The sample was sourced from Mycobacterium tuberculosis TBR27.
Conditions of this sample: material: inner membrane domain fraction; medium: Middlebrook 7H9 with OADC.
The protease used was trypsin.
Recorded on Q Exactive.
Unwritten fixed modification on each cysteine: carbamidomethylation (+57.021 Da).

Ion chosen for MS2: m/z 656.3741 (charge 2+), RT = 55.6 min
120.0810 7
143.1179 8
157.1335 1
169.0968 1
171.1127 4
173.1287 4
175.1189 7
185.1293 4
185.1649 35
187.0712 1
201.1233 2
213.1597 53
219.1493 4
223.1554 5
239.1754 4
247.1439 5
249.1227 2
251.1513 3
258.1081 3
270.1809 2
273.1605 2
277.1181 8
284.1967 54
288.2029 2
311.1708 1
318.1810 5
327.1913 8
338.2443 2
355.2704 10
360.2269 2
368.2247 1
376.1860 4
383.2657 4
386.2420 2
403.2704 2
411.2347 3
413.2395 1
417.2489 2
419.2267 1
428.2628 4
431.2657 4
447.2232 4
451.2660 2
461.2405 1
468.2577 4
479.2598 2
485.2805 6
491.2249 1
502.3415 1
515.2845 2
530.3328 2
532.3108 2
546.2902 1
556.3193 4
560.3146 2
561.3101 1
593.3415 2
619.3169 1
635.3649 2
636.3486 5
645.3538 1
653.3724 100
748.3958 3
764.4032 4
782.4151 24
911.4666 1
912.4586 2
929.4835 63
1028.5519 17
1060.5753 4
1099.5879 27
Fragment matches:
  120.08 imm(F)
  143.12 internal AV-CO
  157.13 internal LA-CO
  169.10 internal PA
  171.11 internal AV
  175.12 y1
  185.13 internal LA
  185.16 a2
  213.16 b2
  219.15 internal VF-CO
  247.14 internal VF
  249.12 internal FE-CO
  277.12 internal FE
  284.20 b3
  311.17 internal GPGV
  318.18 internal AVF
  327.19 y7(2+)
  355.27 a4
  376.19 internal VFE
  383.27 b4
  411.23 y4-NH3
  428.26 y4
  431.27 internal LAVF
  447.22 internal AVFE
  468.26 y5-NH3
  479.26 internal PAGPGV
  485.28 y5
  502.34 a5
  530.33 b5
  556.32 y6
  636.35 y7-NH3
  653.37 y7
  764.40 y8-H2O
  782.42 y8
  911.47 y9-H2O
  912.46 y9-NH3
  929.48 y9
  1028.55 y10
  1099.59 y11
What it could be: {"VLAVFEPAGPGVR": "99%"}
Calculated monoisotopic mass: 1310.7347 Da
Precursor mass error: -0.8 ppm
From protein: Biotin-dependent 3-methylcrotonyl-coenzyme A carboxylase alpha1 subunit (accA1, P9WPQ3)
Position in protein: 357-369
Neutral mass: 1310.734 Da